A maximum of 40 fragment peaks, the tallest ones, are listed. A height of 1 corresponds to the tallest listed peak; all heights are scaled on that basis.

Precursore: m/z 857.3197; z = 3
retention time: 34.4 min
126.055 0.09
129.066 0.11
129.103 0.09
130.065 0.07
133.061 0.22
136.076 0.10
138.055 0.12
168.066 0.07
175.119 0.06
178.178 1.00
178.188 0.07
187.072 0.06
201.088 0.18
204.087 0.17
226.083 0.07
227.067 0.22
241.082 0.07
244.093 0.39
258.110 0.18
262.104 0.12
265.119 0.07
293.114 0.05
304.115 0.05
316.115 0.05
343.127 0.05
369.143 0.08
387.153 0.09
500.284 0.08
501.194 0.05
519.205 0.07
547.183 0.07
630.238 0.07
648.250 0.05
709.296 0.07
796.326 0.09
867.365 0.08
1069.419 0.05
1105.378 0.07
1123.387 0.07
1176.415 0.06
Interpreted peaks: 175.119 y1 +R; 709.296 y6; 796.326 y7 +S; 867.365 y8 +A; 1069.419 y10 +SD; 293.114 b2 +YE; 265.119 a2; 136.076 imm(Y)
Rank 1: YESYGM(+15.99)HSDDDANSDASSAC(+57.02)SER, probability 90%
Modifications: oxidation on M6 and carbamidomethylation on C20; Formula: C99H144N30O47S2; Theoretical neutral mass: 2568.9242 Da; Mass error: +5.1 ppm; Backbone bonds with an ion: 6 of 22; Observed mass: 2568.937 Da; Residues the ladder does not order: Y1-E2, S3-N13, S14-D15, S18-E22

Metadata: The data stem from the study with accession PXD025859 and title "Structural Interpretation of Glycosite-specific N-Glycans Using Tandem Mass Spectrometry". The sample: organism: Mus musculus; material: brain; treatment: fucosidase. Protein digestion was performed with trypsin. Note that the data were acquired on Orbitrap Fusion Lumos with HCD fragmentation.